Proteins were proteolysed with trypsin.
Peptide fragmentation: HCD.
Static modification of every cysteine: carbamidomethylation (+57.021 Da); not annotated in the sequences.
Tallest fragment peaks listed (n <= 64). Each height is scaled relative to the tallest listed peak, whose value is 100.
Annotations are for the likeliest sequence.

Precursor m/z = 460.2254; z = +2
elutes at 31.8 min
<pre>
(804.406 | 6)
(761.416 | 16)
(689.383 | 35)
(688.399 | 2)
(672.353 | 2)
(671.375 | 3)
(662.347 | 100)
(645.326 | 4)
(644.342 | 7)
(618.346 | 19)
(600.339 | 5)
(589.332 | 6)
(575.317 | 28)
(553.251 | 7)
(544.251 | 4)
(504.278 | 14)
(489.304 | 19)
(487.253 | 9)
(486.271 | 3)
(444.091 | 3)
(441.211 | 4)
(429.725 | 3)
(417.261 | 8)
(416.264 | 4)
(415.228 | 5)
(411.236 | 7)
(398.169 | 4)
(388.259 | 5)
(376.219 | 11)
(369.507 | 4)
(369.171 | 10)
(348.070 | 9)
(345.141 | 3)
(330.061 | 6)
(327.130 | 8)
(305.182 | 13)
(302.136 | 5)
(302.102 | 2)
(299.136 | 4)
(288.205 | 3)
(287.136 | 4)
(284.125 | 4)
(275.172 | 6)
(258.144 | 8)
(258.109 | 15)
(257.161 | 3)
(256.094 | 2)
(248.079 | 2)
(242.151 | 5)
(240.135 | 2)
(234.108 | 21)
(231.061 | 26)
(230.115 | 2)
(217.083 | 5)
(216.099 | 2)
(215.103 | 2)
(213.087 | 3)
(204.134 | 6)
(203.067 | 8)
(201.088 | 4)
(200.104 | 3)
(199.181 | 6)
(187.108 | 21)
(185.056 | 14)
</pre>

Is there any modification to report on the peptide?
Yes. Mods: carbamylation on the N-terminus.

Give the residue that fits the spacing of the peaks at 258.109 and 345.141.
Gap of 87.032 observed, consistent with residue mass 87.032 for serine (S).

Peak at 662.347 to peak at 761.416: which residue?
Peak-to-peak difference 99.069; matches valine (V), residue mass 99.068.

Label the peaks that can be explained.
y2-NH3 at 187.11 | internal AQ at 200.10 | y2 at 204.13 | a2 at 230.12 | internal VSA-H2O at 240.14 | b2 at 258.11 | internal VSA at 258.14 | internal SAQ at 287.14 | y3 at 305.18 | b3-H2O at 327.13 | b3 at 345.14 | y4 at 376.22 | b4-H2O at 398.17 | y5-H2O at 486.27 | y5-NH3 at 487.25 | y5 at 504.28 | y6 at 575.32 | y7-H2O at 644.34 | y7-NH3 at 645.33 | y7 at 662.35 | y8 at 761.42

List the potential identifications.
(carb)-DVSAQATGK - 0.99

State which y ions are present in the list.
y2, y3, y4, y5, y6, y7 and y8.

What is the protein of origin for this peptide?
Alanine--tRNA ligase, cytoplasmic (AARS1, P49588), residues 935 to 943.